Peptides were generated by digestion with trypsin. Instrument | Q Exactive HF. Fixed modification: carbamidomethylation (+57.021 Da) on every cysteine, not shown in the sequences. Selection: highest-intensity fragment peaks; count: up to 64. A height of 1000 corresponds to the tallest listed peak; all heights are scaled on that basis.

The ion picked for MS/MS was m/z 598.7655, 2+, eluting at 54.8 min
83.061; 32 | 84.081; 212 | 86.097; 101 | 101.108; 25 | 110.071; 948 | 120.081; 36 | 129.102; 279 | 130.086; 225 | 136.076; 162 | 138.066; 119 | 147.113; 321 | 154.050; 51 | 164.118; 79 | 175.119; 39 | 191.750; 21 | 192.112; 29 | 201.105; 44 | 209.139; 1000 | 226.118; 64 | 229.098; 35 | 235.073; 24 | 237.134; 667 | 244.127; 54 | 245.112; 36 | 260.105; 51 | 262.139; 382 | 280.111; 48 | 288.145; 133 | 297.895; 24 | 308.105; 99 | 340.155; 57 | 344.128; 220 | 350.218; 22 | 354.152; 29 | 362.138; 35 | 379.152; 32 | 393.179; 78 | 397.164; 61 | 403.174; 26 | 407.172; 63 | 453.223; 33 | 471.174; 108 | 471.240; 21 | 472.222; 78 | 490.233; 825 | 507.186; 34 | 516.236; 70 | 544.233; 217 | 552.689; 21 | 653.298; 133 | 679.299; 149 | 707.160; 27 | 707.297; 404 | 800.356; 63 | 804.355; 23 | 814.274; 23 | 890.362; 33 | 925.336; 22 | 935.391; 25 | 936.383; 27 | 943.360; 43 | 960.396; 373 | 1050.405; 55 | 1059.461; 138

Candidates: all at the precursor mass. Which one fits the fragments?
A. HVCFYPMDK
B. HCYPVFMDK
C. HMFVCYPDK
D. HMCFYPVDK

The answer is HVCFYPMDK, option A. Looking at matched b and y ions, we get 16 for A, 7 for B, 5 for C and 5 for D.

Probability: 99%
Peak identities:
m/z 209.14: a2
m/z 110.07: immonium H
m/z 490.23: y4
m/z 237.13: b2
m/z 707.30: b5
m/z 262.14: y2
m/z 960.40: y7
m/z 147.11: y1
m/z 129.10: y1-H2O
m/z 130.09: y1-NH3
m/z 344.13: internal PMD
m/z 544.23: b4
m/z 84.08: immonium K-NH3
m/z 136.08: immonium Y
m/z 679.30: a5
m/z 1059.46: y8
m/z 653.30: y5
m/z 308.11: internal CF
m/z 393.18: y3
m/z 472.22: y4-H2O
m/z 516.24: a4
m/z 800.36: y6
m/z 407.17: internal VCF
m/z 397.16: b3
m/z 1050.41: b8
m/z 244.13: y2-H2O
m/z 260.11: internal VC
m/z 280.11: internal CF-CO
m/z 201.11: internal PM-CO
m/z 943.36: y7-NH3
m/z 245.11: y2-NH3
m/z 120.08: immonium F
m/z 229.10: internal PM
m/z 379.15: b3-H2O
m/z 354.15: b5(2+)
m/z 935.39: b7
m/z 101.11: immonium K
m/z 804.36: b6